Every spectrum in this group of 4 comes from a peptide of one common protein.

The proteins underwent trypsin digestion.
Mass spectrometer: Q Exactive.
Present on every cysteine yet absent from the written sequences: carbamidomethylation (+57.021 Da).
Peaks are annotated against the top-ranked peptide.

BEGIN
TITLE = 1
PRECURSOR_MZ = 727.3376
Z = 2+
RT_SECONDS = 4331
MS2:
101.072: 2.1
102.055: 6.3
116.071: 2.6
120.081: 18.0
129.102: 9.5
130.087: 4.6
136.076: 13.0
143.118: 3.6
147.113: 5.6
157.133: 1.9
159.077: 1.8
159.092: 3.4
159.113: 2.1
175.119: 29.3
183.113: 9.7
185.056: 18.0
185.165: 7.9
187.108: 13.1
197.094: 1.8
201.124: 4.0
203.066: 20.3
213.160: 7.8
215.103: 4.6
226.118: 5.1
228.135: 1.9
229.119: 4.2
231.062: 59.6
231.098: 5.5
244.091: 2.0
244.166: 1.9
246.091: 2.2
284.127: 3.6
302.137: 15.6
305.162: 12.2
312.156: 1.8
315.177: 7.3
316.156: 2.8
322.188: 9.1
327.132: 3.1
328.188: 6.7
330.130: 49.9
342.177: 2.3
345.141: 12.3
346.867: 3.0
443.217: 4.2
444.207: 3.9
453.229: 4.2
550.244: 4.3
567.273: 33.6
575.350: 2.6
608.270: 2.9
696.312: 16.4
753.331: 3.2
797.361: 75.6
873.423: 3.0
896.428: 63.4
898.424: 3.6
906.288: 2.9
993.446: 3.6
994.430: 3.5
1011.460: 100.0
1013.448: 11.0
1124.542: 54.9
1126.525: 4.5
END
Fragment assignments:
175.12 → y(1)
322.19 → y(2)
453.23 → y(3)
567.27 → y(4)
696.31 → y(5)
797.36 → y(6)
896.43 → y(7)
1011.46 → y(8)
1124.54 → y(9)
231.06 → b(2)
330.13 → b(3)
443.22 → b(4)
305.16 → y(2)-NH3
550.24 → y(4)-NH3
993.45 → y(8)-H2O
994.43 → y(8)-NH3
203.07 → a(2)
302.14 → a(3)
183.11 → int(VT-H2O)
185.17 → int(VL-CO)
187.11 → int(DV-CO)
201.12 → int(VT)
213.16 → int(VL)
215.10 → int(DV)
229.12 → int(LD)
231.10 → int(TE)
244.09 → int(EN)
246.09 → int(NM)
327.13 → int(TEN-H2O)
328.19 → int(DVL)
345.14 → int(TEN)
444.21 → int(VTEN)
102.06 → immonium E
120.08 → immonium F
Sequences that fit:
- DDVLDVTENMFR (secure)

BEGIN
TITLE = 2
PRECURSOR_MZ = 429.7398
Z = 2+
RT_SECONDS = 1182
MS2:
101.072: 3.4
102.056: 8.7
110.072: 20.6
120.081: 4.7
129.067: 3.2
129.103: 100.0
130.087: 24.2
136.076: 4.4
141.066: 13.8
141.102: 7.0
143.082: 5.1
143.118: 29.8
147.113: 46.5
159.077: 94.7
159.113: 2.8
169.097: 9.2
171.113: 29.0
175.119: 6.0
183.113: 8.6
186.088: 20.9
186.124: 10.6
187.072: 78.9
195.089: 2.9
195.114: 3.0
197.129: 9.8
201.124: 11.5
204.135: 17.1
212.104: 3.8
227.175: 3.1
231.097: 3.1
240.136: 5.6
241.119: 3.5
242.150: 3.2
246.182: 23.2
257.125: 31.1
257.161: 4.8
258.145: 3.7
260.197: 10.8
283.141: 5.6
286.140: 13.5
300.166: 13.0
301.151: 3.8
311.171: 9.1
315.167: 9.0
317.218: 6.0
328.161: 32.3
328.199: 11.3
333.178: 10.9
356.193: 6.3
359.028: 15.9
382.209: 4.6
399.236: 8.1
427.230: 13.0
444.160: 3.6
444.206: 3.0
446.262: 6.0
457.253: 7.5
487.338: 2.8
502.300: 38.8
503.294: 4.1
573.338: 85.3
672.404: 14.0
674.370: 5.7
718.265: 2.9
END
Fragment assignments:
147.11 → y(1)
246.18 → y(2)
317.22 → y(3)
502.30 → y(6)
573.34 → y(7)
672.40 → y(8)
187.07 → b(2)
286.14 → b(3)
129.10 → y(1)-H2O
130.09 → y(1)-NH3
159.08 → a(2)
258.15 → a(3)
101.07 → int(AG-CO)
129.07 → int(AG)
143.08 → int(AA)
143.12 → int(AV-CO)
171.11 → int(AV)
186.09 → int(AGG)
242.15 → int(AVA)
257.13 → int(AAGG)
Sequences that fit:
- DAVAAGGAVK (secure)

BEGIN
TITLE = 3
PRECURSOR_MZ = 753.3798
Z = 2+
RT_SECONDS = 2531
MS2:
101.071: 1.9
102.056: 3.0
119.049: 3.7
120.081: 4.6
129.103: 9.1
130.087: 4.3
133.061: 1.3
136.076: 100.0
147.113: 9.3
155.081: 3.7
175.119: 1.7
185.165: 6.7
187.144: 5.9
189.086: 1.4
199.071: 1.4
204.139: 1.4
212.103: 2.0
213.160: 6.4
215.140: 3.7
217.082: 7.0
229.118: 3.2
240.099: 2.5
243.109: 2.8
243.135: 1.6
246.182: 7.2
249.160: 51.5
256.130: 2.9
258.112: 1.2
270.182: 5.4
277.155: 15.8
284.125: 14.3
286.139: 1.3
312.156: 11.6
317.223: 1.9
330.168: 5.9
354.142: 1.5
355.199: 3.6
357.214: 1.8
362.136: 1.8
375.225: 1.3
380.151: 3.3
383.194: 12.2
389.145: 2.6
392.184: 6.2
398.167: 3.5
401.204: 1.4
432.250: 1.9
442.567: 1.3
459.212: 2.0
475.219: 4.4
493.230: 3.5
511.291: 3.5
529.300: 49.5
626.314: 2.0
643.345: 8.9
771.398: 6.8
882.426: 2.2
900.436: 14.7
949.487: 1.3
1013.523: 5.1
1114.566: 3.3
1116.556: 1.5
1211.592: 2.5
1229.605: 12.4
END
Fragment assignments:
147.11 → y(1)
246.18 → y(2)
375.23 → y(3)
432.25 → y(4)
529.30 → y(5)
643.35 → y(6)
771.40 → y(7)
900.44 → y(8)
1013.52 → y(9)
1114.57 → y(10)
1229.61 → y(11)
277.16 → b(2)
392.18 → b(3)
493.23 → b(4)
129.10 → y(1)-H2O
130.09 → y(1)-NH3
357.21 → y(3)-H2O
511.29 → y(5)-H2O
626.31 → y(6)-NH3
882.43 → y(8)-H2O
1211.59 → y(11)-H2O
475.22 → b(4)-H2O
249.16 → a(2)
155.08 → int(PG)
187.14 → int(TL-CO)
189.09 → int(DT-CO)
199.07 → int(DT-H2O)
212.10 → int(NP)
215.14 → int(TL)
217.08 → int(DT)
229.12 → int(LD)
240.10 → int(EQ-H2O)
243.11 → int(QN)
243.14 → int(LE)
258.11 → int(EQ)
284.13 → int(PGE)
286.14 → int(GEV)
312.16 → int(LDT-H2O)
330.17 → int(LDT)
383.19 → int(PGEV)
398.17 → int(NPGE)
459.21 → int(DTLE)
101.07 → immonium Q
102.06 → immonium E
136.08 → immonium Y
Sequences that fit:
- YLDTLEQNPGEVK (secure)

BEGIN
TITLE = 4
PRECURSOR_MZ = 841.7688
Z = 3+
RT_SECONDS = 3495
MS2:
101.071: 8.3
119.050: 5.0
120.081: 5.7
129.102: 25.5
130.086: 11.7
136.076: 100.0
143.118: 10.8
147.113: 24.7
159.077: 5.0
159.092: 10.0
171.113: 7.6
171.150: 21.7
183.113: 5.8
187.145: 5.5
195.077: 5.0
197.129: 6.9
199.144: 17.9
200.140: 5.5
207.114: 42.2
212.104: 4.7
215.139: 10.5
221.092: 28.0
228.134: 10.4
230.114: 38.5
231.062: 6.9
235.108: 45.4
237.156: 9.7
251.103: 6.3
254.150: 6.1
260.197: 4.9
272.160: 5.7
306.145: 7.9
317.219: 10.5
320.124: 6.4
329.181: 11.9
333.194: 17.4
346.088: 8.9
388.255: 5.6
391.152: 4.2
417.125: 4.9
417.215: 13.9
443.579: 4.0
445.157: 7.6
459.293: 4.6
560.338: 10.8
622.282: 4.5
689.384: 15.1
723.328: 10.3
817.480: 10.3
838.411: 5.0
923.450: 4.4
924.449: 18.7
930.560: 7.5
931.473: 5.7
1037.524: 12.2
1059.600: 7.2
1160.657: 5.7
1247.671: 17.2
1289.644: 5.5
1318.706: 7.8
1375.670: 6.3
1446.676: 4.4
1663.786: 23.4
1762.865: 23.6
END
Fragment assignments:
147.11 → y(1)
260.20 → y(2)
317.22 → y(3)
388.26 → y(4)
459.29 → y(5)
560.34 → y(6)
689.38 → y(7)
817.48 → y(8)
930.56 → y(9)
1059.60 → y(10)
1160.66 → y(11)
1247.67 → y(12)
1318.71 → y(13)
1663.79 → y(16)
1762.87 → y(17)
931.47 → y(18)^2
221.09 → b(2)
129.10 → y(1)-H2O
130.09 → y(1)-NH3
272.16 → y(6)-NH3^2
417.22 → b(4)-H2O
1446.68 → b(14)-H2O
143.12 → int(GL-CO)
159.08 → int(AS)
171.11 → int(GL)
171.15 → int(VV-CO)
187.15 → int(LT-CO)
197.13 → int(LT-H2O)
199.14 → int(VV)
200.14 → int(QV-CO)
212.10 → int(TQ-H2O)
215.14 → int(LT)
228.13 → int(QV)
230.11 → int(TQ)
231.06 → int(DD)
329.18 → int(TQV)
346.09 → int(DDD)
417.13 → int(DDDA)
445.16 → int(VDDD)
101.07 → immonium Q
136.08 → immonium Y
Sequences that fit:
- YGLTQVVVDDDASTELKETAAGLK (secure)

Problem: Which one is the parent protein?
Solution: Aspartate--tRNA(Asp/Asn) ligase (aspS, A0AA87TEY6, Treponema medium).

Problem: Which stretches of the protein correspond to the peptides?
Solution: YGLTQVVVDDDASTELKETAAGLK (46-69), DDVLDVTENMFR (249-260), DAVAAGGAVK (317-326), YLDTLEQNPGEVK (462-474).

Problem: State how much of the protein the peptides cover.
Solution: Out of 589 residues, 59; that is 10%.